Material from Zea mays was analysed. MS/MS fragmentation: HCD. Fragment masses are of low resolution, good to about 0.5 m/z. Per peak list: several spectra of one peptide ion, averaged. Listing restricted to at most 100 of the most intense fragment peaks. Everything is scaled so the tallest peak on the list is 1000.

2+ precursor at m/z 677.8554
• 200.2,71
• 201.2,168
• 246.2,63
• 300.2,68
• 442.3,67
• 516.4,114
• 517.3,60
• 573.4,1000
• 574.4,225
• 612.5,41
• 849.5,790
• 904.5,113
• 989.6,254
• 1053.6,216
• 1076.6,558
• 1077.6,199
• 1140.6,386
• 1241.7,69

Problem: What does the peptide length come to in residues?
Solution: 12 residues in total.

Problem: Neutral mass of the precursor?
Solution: Neutral mass: 1353.696 Da; formula: (m/z − 1.00728) × 2.

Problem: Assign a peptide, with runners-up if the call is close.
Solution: LTSGM[+15.9949]YLGEIVR
Certainty: 0.99

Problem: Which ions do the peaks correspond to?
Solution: y4 516.4, y5 573.4, y5 isotope 574.4, y11-H2O 2+ 612.5, y7 849.5, y9 1053.6, y10 1140.6, y11 1241.7

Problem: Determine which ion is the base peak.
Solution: Peak m/z 573.4 -> y5: the last 5 residues (GEIVR), charge 1+.